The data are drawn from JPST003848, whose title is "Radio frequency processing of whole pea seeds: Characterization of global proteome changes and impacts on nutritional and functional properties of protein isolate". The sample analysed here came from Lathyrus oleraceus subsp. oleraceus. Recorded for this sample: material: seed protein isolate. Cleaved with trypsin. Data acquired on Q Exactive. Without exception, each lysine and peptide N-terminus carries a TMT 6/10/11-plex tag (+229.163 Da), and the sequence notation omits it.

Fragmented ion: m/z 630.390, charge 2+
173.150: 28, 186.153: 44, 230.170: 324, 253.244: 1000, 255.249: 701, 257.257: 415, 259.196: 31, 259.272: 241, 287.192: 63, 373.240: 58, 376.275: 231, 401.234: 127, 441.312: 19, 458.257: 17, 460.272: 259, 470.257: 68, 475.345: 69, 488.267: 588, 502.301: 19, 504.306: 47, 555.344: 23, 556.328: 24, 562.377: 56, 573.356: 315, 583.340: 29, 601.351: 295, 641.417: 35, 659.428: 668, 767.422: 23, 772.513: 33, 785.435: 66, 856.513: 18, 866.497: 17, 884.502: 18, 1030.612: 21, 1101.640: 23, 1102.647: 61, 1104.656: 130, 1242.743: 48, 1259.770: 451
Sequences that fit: {"GNSIPSVK": 0.99}
Formula: C50[13C]8H100N12[15N]2O16; Share of listed intensity explained: 57%; Bonds covered: 7 of 7; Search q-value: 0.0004; Protein's organism: Pisum sativum; Measured neutral mass: 1258.765 Da
Assigned peaks: y1 376.275; y2 475.345; y3 562.377; y4 659.428; y5 772.513; b1 287.192; b2 401.234; b3 488.267; b4 601.351; b6 785.435; b7 884.502; y4-H2O 641.417; b3-H2O 470.257; b4-H2O 583.340; b6-H2O 767.422; b7-H2O 866.497; a1 259.196; a2 373.240; a3 460.272; a4 573.356; a7 856.513; prec 1259.770; intact tag 230.170